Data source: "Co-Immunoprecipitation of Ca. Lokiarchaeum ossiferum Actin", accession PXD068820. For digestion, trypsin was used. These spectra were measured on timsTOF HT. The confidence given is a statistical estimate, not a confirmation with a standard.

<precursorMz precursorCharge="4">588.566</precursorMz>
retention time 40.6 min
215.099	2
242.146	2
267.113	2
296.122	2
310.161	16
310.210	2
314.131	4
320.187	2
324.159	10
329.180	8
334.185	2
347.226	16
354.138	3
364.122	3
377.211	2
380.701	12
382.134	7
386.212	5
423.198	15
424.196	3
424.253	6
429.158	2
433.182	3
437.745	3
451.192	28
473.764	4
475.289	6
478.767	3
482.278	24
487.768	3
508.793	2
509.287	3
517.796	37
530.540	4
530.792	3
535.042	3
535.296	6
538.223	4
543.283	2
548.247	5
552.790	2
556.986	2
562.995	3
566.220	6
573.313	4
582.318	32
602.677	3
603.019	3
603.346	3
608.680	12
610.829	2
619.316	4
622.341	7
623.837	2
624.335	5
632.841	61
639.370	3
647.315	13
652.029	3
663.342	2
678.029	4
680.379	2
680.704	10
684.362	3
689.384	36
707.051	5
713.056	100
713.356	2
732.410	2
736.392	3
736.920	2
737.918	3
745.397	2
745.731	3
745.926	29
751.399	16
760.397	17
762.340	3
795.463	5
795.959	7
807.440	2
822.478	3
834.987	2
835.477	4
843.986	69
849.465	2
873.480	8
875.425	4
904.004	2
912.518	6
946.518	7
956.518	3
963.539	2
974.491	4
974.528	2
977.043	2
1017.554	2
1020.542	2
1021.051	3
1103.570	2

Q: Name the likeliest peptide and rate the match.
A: {"VDPSEHPVLLTEAPLNPRPNR": "99%"}

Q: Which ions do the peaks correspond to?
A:
713.056 → y19 3+
843.986 → y15 2+
632.841 → y11 2+
517.796 → y9 2+
689.384 → y12 2+
582.318 → y10 2+
745.926 → y13 2+
451.192 → internal PSEH
482.278 → y8 2+
751.399 → y20 3+
647.315 → internal PSEHPV
608.680 → y16 3+
680.704 → y18 3+
622.341 → y5-NH3
795.959 → y14 2+ 13C
946.518 → y8-NH3
912.518 → y16 2+
535.296 → b10-H2O 2+
795.463 → y14 2+
548.247 → internal PSEHP
624.335 → y11-NH3 2+
386.212 → y3
473.764 → y8-NH3 2+
974.491 → b9
573.313 → y10-H2O 2+
835.477 → y15-NH3 2+
535.042 → y19 4+
509.287 → y9-NH3 2+
736.392 → y6-NH3
562.995 → y15 3+
639.370 → y5
762.340 → b7
1021.051 → y18 2+ 13C
354.138 → internal SEH
834.987 → y15-H2O 2+
623.837 → y11-H2O 2+
680.379 → y12-H2O 2+
963.539 → y8
1017.554 → y9-NH3
849.465 → y7-NH3
974.528 → b18-H2O 2+
977.043 → y17 2+
320.187 → y5 2+
1020.542 → y18 2+
310.210 → internal PVL
215.099 → b2
736.920 → y13-H2O 2+
334.185 → internal HPV
377.211 → y6 2+
904.004 → y16-NH3 2+